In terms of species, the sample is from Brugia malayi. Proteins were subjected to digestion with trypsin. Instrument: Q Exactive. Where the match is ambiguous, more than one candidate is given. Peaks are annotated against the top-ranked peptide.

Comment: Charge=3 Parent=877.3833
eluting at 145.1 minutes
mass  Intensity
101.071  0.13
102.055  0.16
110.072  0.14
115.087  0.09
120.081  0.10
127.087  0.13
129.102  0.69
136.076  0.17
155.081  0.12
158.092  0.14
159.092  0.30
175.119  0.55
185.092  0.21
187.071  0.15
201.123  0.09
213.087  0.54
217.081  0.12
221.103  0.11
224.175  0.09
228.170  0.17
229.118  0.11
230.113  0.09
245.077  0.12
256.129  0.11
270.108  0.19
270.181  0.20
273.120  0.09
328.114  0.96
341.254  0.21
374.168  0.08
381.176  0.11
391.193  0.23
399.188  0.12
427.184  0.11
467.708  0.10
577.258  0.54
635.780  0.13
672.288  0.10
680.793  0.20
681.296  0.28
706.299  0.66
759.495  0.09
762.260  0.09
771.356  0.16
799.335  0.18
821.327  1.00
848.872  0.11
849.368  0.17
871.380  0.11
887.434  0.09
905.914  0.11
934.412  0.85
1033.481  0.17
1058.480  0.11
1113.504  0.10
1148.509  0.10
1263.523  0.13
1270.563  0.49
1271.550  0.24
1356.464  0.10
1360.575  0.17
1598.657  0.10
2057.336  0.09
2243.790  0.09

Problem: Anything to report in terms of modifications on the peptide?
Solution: No modifications to list.

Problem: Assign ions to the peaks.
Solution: Imm-E = 102.055 | GP-28 internal = 127.087 | GP internal = 155.081 | y1-17 = 158.092 | Imm-W = 159.092 | y1 = 175.119 | PD-28 internal = 185.092 | EG internal = 187.071 | LD-28 internal = 201.123 | PD internal = 213.087 | TD internal = 217.081 | b2 = 228.170 | LD internal = 229.118 | DE internal = 245.077 | DGP internal = 270.108 | y2-17 = 273.120 | DPD internal = 328.114 | b3 = 341.254 | y3-17 = 374.168 | y3 = 391.193 | PDDV internal = 427.184 | y8^2+ = 467.708 | y5 = 577.258 | b11^2+ = 635.780 | y12-17^2+ = 672.288 | y12^2+ = 680.793 | y12^2+ iso1 = 681.296 | y6 = 706.299 | b14^2+ = 799.335 | y7 = 821.327 | b15^2+ = 848.872 | b15^2+ iso1 = 849.368 | parent-18^3+ = 871.380 | y8 = 934.412 | y9 = 1033.481 | b9 = 1058.480 | y10 = 1148.509 | y11 = 1263.523 | b11 = 1270.563 | y12 = 1360.575

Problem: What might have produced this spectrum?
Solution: VKLWDEDDGPDPDDVLDEGETDR
Probability: 0.98

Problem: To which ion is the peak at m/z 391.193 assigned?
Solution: The ion y3 accounts for m/z 391.193: the last 3 residues (TDR), charge 1+.

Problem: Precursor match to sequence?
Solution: m/z calculated: 877.3841. Resulting error: -0.9 ppm.

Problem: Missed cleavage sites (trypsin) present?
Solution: The number of missed sites is 1: after K2.